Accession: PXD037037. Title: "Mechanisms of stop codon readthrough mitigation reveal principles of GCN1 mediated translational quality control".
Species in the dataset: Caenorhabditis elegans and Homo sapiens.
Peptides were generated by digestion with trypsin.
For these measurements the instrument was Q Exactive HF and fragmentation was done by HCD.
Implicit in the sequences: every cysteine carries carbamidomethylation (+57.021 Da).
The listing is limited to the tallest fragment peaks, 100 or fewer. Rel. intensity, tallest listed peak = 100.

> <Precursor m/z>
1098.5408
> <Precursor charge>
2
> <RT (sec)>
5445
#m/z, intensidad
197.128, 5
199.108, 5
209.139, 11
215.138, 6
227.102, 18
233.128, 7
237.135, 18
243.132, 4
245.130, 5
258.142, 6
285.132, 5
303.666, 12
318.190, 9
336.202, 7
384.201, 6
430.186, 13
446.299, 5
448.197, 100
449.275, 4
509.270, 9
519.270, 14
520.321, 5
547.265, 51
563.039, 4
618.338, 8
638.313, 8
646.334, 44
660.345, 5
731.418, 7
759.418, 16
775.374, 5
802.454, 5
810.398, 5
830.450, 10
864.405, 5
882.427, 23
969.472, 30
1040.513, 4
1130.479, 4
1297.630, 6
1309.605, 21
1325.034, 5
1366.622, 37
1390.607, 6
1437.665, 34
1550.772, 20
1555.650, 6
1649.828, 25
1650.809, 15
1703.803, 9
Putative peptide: YFHVVIAGPQDSPFEGGTFK (0.99)
Formula: C104H146N24O29
Mass error: -0.8 ppm
Bond coverage: 10 of 19
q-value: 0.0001
Protein: Ubiquitin-conjugating enzyme E2 N (UBE2N, P61088)
Residues: 34-53
Organism: Homo sapiens
Observed mass: 2195.067 Da
Stretches of unproven order: Y1-H3, P9-D11, P13-F14, G16-K20
Labelled peaks: y5 at 509.270, y6 at 638.313, y8 at 882.427, y9 at 969.472, y12 at 1309.605, y13 at 1366.622, y14 at 1437.665, y16 at 1649.828, b3 at 448.197, b4 at 547.265, b5 at 646.334, b6 at 759.418, b7 at 830.450, b3-H2O at 430.186, b12-NH3 at 1297.630, b16-NH3(2+) at 864.405, a4 at 519.270, a5 at 618.338, a6 at 731.418, int(HV-CO) at 209.139, int(HV) at 237.135, int(PF) at 245.130, int(FH) at 285.132, int(HVV) at 336.202, int(FHV) at 384.201